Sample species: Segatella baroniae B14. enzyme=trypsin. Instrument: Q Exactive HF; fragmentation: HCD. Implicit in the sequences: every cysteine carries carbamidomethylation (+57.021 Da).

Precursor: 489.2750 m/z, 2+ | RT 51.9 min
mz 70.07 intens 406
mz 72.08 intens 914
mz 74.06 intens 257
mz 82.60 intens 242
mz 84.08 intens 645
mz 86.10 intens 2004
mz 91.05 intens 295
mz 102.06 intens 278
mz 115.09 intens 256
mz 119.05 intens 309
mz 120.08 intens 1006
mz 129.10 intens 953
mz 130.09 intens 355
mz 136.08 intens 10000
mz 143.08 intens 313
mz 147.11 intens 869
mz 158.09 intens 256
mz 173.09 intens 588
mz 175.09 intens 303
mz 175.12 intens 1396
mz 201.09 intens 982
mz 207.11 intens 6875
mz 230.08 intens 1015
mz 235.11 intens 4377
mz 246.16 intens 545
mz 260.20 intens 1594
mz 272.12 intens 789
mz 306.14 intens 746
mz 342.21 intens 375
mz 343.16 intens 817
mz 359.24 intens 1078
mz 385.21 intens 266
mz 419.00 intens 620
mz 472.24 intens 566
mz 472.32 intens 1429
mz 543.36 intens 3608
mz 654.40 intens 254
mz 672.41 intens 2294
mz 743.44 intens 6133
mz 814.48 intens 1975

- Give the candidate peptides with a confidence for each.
  #1 YAAEAILAR (prob. 0.99)

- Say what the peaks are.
  136.08  immonium Y
207.11  a_2
743.44  y_7
235.11  b_2
543.36  y_5
672.41  y_6
86.10  immonium L/I
814.48  y_8
472.32  y_4
175.12  y_1
359.24  y_3
201.09  int. AE
343.16  int. AAEA
272.12  int. AAE
306.14  b_3
173.09  int. AE-CO
246.16  y_2
342.21  y_3-NH3
143.08  int. AA
102.06  immonium E
385.21  int. AEAI
115.09  int. AA-CO
158.09  y_1-NH3
654.40  y_6-H2O

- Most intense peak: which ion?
  Peak at m/z 136.08, assigned immonium Y: the immonium ion of tyrosine.

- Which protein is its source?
  RagB/SusD domain protein (PBR_0182, D8DZX5), residues 222 to 230.

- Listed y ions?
  y1, y2, y3, y4, y5, y6, y7 and y8.

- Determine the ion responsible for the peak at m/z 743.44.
  The m/z 743.44 peak is y_7, meaning the last 7 residues (AEAILAR), charge 1+.